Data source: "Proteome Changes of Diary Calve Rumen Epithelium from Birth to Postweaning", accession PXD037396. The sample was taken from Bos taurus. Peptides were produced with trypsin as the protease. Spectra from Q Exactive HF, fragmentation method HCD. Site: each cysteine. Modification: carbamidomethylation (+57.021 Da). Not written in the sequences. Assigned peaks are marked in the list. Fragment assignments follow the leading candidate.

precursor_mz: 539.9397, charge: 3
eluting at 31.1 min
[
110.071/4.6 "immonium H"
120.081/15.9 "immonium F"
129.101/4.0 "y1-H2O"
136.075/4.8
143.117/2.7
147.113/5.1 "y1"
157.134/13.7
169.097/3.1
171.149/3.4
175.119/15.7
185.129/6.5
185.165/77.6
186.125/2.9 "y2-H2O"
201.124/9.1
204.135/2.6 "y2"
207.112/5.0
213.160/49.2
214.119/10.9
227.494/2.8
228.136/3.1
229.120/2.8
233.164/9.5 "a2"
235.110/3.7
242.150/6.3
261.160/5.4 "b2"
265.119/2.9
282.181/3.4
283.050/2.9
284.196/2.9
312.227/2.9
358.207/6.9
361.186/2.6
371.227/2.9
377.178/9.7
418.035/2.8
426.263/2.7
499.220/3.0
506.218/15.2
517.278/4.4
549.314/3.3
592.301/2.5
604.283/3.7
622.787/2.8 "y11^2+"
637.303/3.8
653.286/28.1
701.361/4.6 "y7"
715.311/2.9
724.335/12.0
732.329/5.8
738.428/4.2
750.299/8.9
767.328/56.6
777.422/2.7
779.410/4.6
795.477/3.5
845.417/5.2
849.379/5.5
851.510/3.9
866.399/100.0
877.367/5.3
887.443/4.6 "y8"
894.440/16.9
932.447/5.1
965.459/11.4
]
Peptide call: IFINNEWHSSVSGK
Confidence in the match: 90%
Modifications: none | Monoisotopic mass: 1616.7947 Da | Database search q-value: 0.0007 | Taxon: Bos taurus | Neutral mass: 1616.797 Da